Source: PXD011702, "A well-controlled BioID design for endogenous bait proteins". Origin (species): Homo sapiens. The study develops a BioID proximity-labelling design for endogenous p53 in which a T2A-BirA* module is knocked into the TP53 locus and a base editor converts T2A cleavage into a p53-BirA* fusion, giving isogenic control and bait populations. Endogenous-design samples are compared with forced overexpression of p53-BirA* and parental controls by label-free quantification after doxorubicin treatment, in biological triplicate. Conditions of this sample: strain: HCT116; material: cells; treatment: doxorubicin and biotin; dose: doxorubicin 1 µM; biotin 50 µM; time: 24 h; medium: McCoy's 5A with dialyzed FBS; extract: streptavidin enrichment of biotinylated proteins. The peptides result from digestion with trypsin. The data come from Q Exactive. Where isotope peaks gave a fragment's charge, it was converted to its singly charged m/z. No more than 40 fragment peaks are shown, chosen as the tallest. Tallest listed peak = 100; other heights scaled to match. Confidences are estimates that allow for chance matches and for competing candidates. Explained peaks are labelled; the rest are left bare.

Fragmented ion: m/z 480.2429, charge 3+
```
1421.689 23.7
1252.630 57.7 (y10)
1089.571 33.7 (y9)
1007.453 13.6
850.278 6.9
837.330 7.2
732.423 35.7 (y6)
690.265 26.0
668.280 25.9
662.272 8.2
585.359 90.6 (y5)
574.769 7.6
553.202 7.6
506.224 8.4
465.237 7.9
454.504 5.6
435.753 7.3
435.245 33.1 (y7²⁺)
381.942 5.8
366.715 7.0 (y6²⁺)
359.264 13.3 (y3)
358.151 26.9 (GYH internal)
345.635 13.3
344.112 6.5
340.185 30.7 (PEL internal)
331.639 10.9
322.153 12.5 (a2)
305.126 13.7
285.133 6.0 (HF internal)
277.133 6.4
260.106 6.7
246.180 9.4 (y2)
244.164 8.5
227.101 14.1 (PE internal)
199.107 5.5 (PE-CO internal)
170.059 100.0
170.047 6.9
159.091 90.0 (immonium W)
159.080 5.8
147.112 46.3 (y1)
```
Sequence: WYGYHFPELVK
Match probability: 0.99
PTMs: none
Theoretical neutral mass: 1437.7081 Da
Error: -0.9 ppm
Intensity explained: 60%
Cleavages seen: 8 of 10
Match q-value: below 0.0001
Protein: Nucleolar protein 56 (NOP56, O00567)
Residues: 192-202
Taxon: Homo sapiens
Order taken from the database: G3-Y4, P7-E8